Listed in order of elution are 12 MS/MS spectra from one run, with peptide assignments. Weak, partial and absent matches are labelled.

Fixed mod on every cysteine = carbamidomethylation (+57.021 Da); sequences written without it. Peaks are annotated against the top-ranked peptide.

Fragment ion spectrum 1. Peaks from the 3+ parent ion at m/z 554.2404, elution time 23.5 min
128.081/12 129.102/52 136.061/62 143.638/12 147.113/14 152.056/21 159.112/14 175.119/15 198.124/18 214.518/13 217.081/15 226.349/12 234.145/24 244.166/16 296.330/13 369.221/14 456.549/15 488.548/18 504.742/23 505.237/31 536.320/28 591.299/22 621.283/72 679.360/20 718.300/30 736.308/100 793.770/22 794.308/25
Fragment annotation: 736.308 y7 | 621.283 y6 | 129.102 y1-H2O | 718.300 y7-H2O | 794.308 b8-H2O | 234.145 y2 | 198.124 b2-H2O | 147.113 y1
Candidate: KSS[Phospho]PSTGSLDSGNESK, probability 0.45; KS[Phospho]SPSTGSLDSGNESK, probability 0.20; KSSPS[Phospho]TGSLDSGNESK, probability 0.15; KSSPST[Phospho]GSLDSGNESK, probability 0.05
Species: Homo sapiens; Neutral mass: 1659.699 Da

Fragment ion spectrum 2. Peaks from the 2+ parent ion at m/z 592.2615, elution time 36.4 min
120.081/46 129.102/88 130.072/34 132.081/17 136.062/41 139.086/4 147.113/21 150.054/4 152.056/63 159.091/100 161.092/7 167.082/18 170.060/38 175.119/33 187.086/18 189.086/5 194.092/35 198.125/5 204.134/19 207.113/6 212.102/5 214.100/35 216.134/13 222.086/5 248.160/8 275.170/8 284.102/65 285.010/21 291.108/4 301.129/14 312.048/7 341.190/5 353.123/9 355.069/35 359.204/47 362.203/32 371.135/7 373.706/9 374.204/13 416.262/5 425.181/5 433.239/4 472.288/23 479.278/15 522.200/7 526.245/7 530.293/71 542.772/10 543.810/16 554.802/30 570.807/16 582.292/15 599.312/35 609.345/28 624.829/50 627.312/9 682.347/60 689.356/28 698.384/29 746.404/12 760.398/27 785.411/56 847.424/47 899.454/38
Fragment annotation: 159.091 imm(W) | 129.102 y1-H2O | 530.293 y6 | 284.102 b2-NH3 | 785.411 y9-H3PO4 | 899.454 y10-H3PO4 | 599.312 y7-H3PO4 | 362.203 y4 | 698.384 y8-H3PO4 | 147.113 y1 | 204.134 y2 | 301.129 b2 | 275.170 y3 | 371.135 b3-NH3 | 433.239 y5
Candidate: WNSVS[Phospho]PASAGK, probability 0.99
Chemical formula: C48H75N14O19P; Share of listed intensity explained: 37%; Backbone bonds with an ion: 7 of 10; Species: Homo sapiens; Neutral mass: 1182.508 Da

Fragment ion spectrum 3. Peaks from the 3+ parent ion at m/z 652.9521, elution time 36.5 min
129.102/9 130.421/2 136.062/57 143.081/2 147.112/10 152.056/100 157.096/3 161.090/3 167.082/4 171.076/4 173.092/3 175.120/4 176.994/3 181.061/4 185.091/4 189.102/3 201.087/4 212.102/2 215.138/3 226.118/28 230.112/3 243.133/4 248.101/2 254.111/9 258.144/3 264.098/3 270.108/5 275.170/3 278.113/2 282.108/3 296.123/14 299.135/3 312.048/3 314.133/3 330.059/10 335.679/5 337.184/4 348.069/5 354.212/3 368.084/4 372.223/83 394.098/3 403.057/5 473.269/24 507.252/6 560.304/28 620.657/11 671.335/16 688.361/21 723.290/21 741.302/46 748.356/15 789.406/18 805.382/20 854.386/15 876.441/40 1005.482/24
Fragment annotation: 372.223 y3 | 741.302 b8-H3PO4 | 876.441 y8 | 560.304 y5 | 226.118 int. PQ | 1005.482 y9 | 473.269 y4 | 688.361 y6 | 789.406 y7 | 671.335 y6-NH3 | 854.386 b9-H3PO4 | 296.123 int. PES-H2O | 147.112 y1 | 129.102 y1-H2O | 270.108 b3-H3PO4 | 335.679 y6-H2O²⁺ | 243.133 int. IE | 368.084 b3 | 201.087 b2 | 258.144 y2-NH3 | 230.112 int. TQ | 394.098 int. ES[Phospho]P | 354.212 y3-H2O | 215.138 int. IE-CO | 314.133 int. PES | 275.170 y2 | 173.092 a2 | 212.102 int. TQ-H2O
Candidate: AES[Phospho]PESSAIESTQSTPQK, probability 0.90
Chemical formula: C76H126N21O37P; Share of listed intensity explained: 57%; Backbone bonds with an ion: 11 of 17; Species: Homo sapiens; Neutral mass: 1955.834 Da

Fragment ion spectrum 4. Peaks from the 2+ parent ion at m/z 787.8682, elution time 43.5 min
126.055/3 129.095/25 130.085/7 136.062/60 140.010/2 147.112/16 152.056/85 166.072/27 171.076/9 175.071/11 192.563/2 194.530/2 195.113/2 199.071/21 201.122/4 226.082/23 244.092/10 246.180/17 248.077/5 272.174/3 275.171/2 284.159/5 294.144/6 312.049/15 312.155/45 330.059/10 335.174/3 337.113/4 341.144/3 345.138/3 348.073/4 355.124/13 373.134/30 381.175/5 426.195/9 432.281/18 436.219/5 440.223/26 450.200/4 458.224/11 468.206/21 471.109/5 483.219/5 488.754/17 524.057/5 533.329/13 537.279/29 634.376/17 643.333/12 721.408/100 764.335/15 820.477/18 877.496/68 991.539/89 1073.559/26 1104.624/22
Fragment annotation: 721.408 y7 | 991.539 y10 | 877.496 y9 | 373.134 b4-H3PO4 | 1104.624 y11 | 820.477 y8 | 432.281 y4 | 634.376 y6 | 246.180 y2 | 147.112 y1 | 533.329 y5 | 175.071 b2 | 244.092 b3-H3PO4 | 130.085 y1-NH3 | 471.109 b4
Candidate: SSS[Phospho]ELNGVSTTSVVK, probability 0.85; S[Phospho]SSELNGVSTTSVVK, probability 0.05; SS[Phospho]SELNGVSTTSVVK, probability 0.05
Chemical formula: C61H108N17O29P; Share of listed intensity explained: 43%; Backbone bonds with an ion: 11 of 14; Species: Homo sapiens; Neutral mass: 1573.722 Da

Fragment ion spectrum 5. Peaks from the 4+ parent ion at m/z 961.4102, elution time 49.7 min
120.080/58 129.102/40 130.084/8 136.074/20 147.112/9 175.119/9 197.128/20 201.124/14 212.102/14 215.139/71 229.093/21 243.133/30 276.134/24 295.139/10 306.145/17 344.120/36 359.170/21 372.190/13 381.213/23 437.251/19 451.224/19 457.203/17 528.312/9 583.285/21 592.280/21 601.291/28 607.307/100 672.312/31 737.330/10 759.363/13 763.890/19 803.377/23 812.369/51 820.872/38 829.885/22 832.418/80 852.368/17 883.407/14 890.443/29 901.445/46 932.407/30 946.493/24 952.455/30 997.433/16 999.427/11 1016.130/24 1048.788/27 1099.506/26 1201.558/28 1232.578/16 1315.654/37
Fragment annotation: 607.307 y5 | 832.418 y7 | 215.139 a2 | 120.080 imm(F) | 901.445 y8-H3PO4 | 129.102 y1-H2O | 243.133 b2 | 601.291 b5-H3PO4 | 1048.788 y27³⁺ | 276.134 int. FQ | 803.377 y14-H3PO4²⁺ | 381.213 y3 | 451.224 y8-H3PO4²⁺ | 852.368 y14²⁺ | 997.433 y25³⁺ | 372.190 b3-H2O | 999.427 y8 | 737.330 y12²⁺ | 147.112 y1 | 130.084 y1-NH3
Candidate: ELFQT[Phospho]PGHTEESMTDDKITEVSCKS[Phospho]PQPESFK, probability 0.60; ELFQTPGHTEES[Phospho]MTDDKITEVSCKS[Phospho]PQPESFK, probability 0.15; ELFQTPGHT[Phospho]EESMTDDKITEVSCKS[Phospho]PQPESFK, probability 0.05; ELFQTPGHTEESMT[Phospho]DDKITEVSCKS[Phospho]PQPESFK, probability 0.05
Species: Homo sapiens; Neutral mass: 3841.612 Da

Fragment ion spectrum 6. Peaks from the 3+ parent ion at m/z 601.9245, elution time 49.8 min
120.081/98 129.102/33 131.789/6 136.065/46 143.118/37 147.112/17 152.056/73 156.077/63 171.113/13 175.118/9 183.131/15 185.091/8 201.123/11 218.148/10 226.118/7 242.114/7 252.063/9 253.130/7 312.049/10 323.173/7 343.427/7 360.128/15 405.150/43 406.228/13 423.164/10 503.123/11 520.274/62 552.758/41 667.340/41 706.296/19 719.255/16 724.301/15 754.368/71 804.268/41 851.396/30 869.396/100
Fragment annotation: 869.396 y8 | 120.081 imm(F) | 754.368 y7 | 520.274 y5 | 804.268 b7-H2O | 667.340 y6 | 143.118 int. GL-CO | 129.102 y1-H2O | 851.396 y8-H2O | 147.112 y1 | 724.301 b7-H3PO4 | 171.113 int. GL | 406.228 y4 | 503.123 b4-H2O | 201.123 y2-NH3 | 423.164 b4-H3PO4 | 218.148 y2
Candidate: ESHS[Phospho]PFGLDSFNSTAK, probability 0.80; ES[Phospho]HSPFGLDSFNSTAK, probability 0.20
Species: Homo sapiens; Neutral mass: 1802.752 Da

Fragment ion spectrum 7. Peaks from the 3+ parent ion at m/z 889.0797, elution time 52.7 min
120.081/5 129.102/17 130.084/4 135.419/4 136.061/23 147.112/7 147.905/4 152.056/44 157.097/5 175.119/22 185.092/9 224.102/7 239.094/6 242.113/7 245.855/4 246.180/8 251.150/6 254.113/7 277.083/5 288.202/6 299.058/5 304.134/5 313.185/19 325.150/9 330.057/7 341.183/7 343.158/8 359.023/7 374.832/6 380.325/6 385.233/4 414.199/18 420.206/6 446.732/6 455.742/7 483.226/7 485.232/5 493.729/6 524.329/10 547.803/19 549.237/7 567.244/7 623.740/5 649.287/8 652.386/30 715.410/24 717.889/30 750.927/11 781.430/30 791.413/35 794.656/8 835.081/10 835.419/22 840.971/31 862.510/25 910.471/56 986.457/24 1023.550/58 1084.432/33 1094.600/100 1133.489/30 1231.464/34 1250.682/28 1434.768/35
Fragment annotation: 1094.600 y10 | 1023.550 y9 | 910.471 y8 | 791.413 y15²⁺ | 1434.768 y14 | 1231.464 b10 | 1084.432 b9 | 781.430 y7 | 717.889 y14²⁺ | 652.386 y6 | 1133.489 b10-H3PO4 | 1250.682 y12 | 986.457 b9-H3PO4 | 175.119 y1 | 547.803 y10²⁺ | 129.102 int. GV-CO | 524.329 y4 | 185.092 int. PS | 567.244 b10-H3PO4²⁺ | 224.102 int. PSG-H2O | 242.113 int. PSG | 341.183 int. PSGV | 455.742 y8²⁺ | 483.226 b4-H3PO4 | 288.202 y2 | 446.732 y8-H2O²⁺ | 493.729 b9-H3PO4²⁺ | 157.097 int. GV | 277.083 int. EM[Oxidation]
Candidate: RQES[Phospho]SSSLEM[Oxidation]PSGVALEEGAHVLR, probability 0.35; RQESS[Phospho]SSLEM[Oxidation]PSGVALEEGAHVLR, probability 0.25; RQESSS[Phospho]SLEM[Oxidation]PSGVALEEGAHVLR, probability 0.20; RQESSSS[Phospho]LEM[Oxidation]PSGVALEEGAHVLR, probability 0.15
Species: Homo sapiens; Neutral mass: 2664.217 Da

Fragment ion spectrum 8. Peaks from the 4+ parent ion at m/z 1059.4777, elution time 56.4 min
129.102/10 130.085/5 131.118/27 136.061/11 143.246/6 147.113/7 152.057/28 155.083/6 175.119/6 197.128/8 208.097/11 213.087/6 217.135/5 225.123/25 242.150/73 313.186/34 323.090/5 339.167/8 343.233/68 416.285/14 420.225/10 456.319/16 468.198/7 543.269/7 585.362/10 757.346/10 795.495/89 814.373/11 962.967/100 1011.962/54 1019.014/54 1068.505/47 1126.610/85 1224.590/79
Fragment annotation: 962.967 y17-H3PO4²⁺ | 795.495 y7 | 242.150 b2 | 343.233 y3 | 1011.962 y17²⁺ | 1068.505 y18²⁺ | 313.186 b3 | 225.123 b2-NH3 | 456.319 y4 | 814.373 b14²⁺ | 129.102 y1-H2O | 757.346 b13²⁺ | 585.362 y5 | 197.128 int. PV | 147.113 y1 | 130.085 y1-NH3
Candidate: LQAYLEEHAEEEANEEDVLGDETEEEET[Phospho]KPIELPVK, probability 0.50; LQAYLEEHAEEEANEEDVLGDET[Phospho]EEEETKPIELPVK, probability 0.40
Species: Homo sapiens; Neutral mass: 4233.882 Da

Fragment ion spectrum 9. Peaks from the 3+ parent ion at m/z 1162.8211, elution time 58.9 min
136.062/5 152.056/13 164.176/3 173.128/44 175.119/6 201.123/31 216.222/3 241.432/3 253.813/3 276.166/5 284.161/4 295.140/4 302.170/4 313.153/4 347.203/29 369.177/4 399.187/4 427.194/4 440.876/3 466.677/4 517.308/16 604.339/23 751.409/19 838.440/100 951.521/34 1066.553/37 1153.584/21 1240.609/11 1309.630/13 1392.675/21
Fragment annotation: 838.440 y8 | 173.128 a2 | 1066.553 y10 | 951.521 y9 | 201.123 b2 | 347.203 y3 | 604.339 y6 | 1153.584 y11 | 751.409 y7 | 517.308 y5 | 1309.630 y13-H3PO4 | 1240.609 y12 | 175.119 y1 | 276.166 y2 | 302.170 b3 | 284.161 b3-H2O | 399.187 b4-H2O
Candidate: SLTDPS[Phospho]QESHTEAISDAETS[Phospho]SSDISFSGIATR, probability 0.15; SLTDPSQES[Phospho]HTEAISDAETS[Phospho]SSDISFSGIATR, probability 0.15; SLTDPSQESHTEAIS[Phospho]DAETS[Phospho]SSDISFSGIATR, probability 0.10; SLTDPSQESHT[Phospho]EAISDAETS[Phospho]SSDISFSGIATR, probability 0.05
Neutral mass: 3485.441 Da

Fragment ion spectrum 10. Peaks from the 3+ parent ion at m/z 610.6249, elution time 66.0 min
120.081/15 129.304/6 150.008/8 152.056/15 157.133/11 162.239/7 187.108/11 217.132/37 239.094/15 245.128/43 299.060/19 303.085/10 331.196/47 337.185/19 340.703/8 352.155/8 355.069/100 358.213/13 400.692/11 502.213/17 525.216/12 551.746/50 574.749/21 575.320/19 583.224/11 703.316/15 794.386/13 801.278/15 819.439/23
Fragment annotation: 331.196 y3 | 819.439 y7 | 575.320 y5 | 703.316 b6-H3PO4 | 801.278 b6 | 120.081 imm(F) | 358.213 int. FPL | 400.692 b7-H3PO4²⁺ | 352.155 b6-H3PO4²⁺
Candidate: S[Phospho]ESNRFPLPFPFPSK, probability 0.65; SES[Phospho]NRFPLPFPFPSK, probability 0.25
Species: Homo sapiens; Neutral mass: 1828.853 Da

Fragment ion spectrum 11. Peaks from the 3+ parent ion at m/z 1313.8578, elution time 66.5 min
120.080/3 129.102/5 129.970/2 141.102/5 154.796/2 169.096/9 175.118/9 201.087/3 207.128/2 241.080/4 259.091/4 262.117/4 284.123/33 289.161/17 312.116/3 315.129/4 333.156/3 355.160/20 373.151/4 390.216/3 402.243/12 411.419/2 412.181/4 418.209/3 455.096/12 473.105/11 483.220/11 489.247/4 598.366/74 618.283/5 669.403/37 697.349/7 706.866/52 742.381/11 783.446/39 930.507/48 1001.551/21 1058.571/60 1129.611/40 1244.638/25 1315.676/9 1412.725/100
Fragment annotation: 1412.725 y14 | 598.366 y5 | 1058.571 y10 | 706.866 y14²⁺ | 930.507 y8 | 1129.611 y11 | 783.446 y7 | 669.403 y6 | 284.123 int. PAD | 1244.638 y12 | 1001.551 y9 | 355.160 int. APAD | 289.161 y2 | 402.243 y3 | 742.381 y15²⁺ | 483.220 int. PADAGA | 175.118 y1 | 169.096 int. AP | 1315.676 y13 | 618.283 b6 | 129.102 a2 | 141.102 int. AP-CO | 262.117 int. NF | 315.129 int. ADAG | 259.091 int. EE | 241.080 int. EE-H2O | 412.181 int. PADAG | 489.247 b5 | 373.151 int. PM[Oxidation]Q | 333.156 int. NFA | 120.080 imm(F) | 418.209 b4 | 201.087 int. AE | 390.216 a4
Candidate: GVNFAEEPM[Oxidation]QS[Phospho]DS[Phospho]EDGEEEEAAPADAGAFNAPVINR, probability 0.90
Chemical formula: C157H237N43O70P2S; Share of listed intensity explained: 94%; Backbone bonds with an ion: 17 of 35; Species: Homo sapiens; Neutral mass: 3938.552 Da

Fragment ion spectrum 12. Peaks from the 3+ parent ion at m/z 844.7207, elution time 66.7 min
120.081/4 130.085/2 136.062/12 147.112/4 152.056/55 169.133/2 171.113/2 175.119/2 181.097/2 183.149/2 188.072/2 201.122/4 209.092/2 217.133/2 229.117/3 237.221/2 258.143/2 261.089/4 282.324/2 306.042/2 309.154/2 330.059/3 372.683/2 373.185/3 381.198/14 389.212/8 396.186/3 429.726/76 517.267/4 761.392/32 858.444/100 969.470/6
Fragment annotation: 858.444 y7 | 429.726 y7²⁺ | 761.392 y6 | 381.198 y6²⁺ | 389.212 y3 | 969.470 y8-H2O | 261.089 int. ME | 201.122 int. DI-CO | 120.081 imm(F) | 147.112 y1 | 517.267 y4 | 373.185 int. PFQ | 229.117 int. DI | 171.113 b2 | 372.683 y6-NH3²⁺ | 258.143 b3 | 130.085 y1-NH3
Candidate: LGSSDILNYS[Phospho]GNLMEPPFQNQK, probability 0.35; LGSS[Phospho]DILNYSGNLMEPPFQNQK, probability 0.30; LGS[Phospho]SDILNYSGNLMEPPFQNQK, probability 0.15; LGSSDILNY[Phospho]SGNLMEPPFQNQK, probability 0.10
Species: Homo sapiens; Neutral mass: 2531.140 Da

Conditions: The analysed material came from Homo sapiens. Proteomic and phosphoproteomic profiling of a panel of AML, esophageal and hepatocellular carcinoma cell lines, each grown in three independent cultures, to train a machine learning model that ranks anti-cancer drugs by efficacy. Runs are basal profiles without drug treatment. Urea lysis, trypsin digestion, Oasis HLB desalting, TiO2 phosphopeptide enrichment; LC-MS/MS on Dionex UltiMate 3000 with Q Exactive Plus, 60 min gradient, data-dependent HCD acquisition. Sample conditions: material: cancer cell line. Cleaved with trypsin. Spectra were acquired on Q Exactive Plus.